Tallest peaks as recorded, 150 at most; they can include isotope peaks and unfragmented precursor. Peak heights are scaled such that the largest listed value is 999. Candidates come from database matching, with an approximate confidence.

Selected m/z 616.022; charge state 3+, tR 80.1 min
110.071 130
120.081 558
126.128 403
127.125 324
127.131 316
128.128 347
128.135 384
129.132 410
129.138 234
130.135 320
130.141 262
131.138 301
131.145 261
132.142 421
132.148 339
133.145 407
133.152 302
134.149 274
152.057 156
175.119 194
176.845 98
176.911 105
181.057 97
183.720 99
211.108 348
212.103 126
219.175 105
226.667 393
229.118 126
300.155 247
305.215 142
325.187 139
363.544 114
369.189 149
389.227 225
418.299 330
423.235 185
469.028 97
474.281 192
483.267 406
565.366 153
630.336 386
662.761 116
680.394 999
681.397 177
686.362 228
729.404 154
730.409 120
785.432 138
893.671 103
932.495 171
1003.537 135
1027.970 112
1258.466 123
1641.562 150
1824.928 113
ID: (+304.21)-LFDPINLVFPPGGR
Confidence in the match: 0.99
Modified residues: a TMTpro tag on the N-terminus | Formula: C82[13C]7H137N19[15N]2O21 | Monoisotopic mass: 1845.0473 Da | Matched intensity: 69% | Backbone bonds with an ion: 7 of 13 | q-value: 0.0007 | Protein match: Conserved oligomeric Golgi complex subunit 5 (COG5, Q9UP83) | Taxon: Homo sapiens
Annotated peaks:
120.08 → F immonium
126.13 → reporter ion
127.13 → reporter ion
127.13 → reporter ion
128.13 → reporter ion
128.14 → reporter ion
129.13 → reporter ion
129.14 → reporter ion
130.14 → reporter ion
130.14 → reporter ion
131.14 → reporter ion
131.15 → reporter ion
132.14 → reporter ion
132.15 → reporter ion
133.15 → reporter ion
133.15 → reporter ion
134.15 → reporter ion
175.12 → y1
212.10 → internal PGG
305.22 → intact tag
325.19 → internal PIN
369.19 → y4-NH3
418.30 → b1
483.27 → y5
565.37 → b2
630.34 → y6
680.39 → b3
681.40 → b3+i
729.40 → y7
730.41 → y7+i

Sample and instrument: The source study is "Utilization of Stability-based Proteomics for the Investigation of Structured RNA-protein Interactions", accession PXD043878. Species: Homo sapiens. Sample details: strain: LNCaP; material: nuclear lysate. Digestion of the proteins employed trypsin. MS/MS on Orbitrap Exploris 480, fragmentation by HCD.